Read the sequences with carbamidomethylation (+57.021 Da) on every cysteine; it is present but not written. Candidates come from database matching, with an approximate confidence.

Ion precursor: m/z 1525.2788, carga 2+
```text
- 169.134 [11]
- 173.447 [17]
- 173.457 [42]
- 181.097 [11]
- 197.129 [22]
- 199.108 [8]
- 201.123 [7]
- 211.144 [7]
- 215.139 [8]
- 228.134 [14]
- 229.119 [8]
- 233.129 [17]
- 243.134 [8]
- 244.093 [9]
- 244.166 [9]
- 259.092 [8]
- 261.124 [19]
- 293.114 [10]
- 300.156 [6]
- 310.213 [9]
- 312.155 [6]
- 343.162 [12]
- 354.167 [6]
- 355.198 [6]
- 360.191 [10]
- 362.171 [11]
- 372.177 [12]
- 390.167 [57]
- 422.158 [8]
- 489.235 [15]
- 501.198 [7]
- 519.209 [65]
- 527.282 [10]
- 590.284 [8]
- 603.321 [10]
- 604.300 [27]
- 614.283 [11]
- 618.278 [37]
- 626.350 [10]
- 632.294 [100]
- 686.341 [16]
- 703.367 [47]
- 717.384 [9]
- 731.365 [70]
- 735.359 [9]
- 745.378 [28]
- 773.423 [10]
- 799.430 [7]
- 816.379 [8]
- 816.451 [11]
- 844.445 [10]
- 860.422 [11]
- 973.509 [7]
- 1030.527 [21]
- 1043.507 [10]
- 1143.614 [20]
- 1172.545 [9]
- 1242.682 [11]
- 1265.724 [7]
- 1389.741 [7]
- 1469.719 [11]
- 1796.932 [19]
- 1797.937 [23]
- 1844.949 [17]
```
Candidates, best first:
- VPYEELIPTYPTEQFVLGIEQGNISGR (prob. 99%)
PTMs: none
Elemental formula: C139H213N33O44
Monoisotopic mass: 3048.5444 Da
Precursor error: -0.4 ppm
Explained intensity: 59%
Bonds covered: 14 of 26
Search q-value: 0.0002
Protein: Transcription termination factor Rho (rho, Q8RG42)
Species: Fusobacterium nucleatum
Measured neutral mass: 3048.543 Da
Order taken from the database: V1-P2, P8-Y10, P11-Q14, E20-Q21, G22-R27
Fragment ions: 169.134 a(2)+; 197.129 b(2)+; 300.156 int. GIE; 354.167 int. EEL-H2O; 360.191 b(3)+; 362.171 int. PTY; 372.177 int. EEL; 390.167 int. PYE; 422.158 int. YEE; 489.235 b(4)+; 519.209 int. PYEE; 590.284 a(5)+; 603.321 y(6)+; 618.278 b(5)+; 632.294 int. PYEEL; 703.367 a(6)+; 731.365 b(6)+; 745.378 int. PYEELI; 816.451 a(7)+; 844.445 b(7)+; 860.422 y(8)+; 973.509 y(9)+; 1030.527 y(10)+; 1143.614 y(11)+; 1242.682 y(12)+; 1389.741 y(13)+; 1844.949 y(17)+

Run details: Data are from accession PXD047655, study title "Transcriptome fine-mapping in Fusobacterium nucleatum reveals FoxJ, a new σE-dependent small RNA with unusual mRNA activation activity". The material is from Fusobacterium nucleatum subsp. nucleatum ATCC 23726. Conditions of this sample: strain: ATCC 23726; material: cells; genome: NZ_CP028109.1. Enzyme used for proteolysis: trypsin. MS instrument: Orbitrap Fusion | fragmentation: HCD.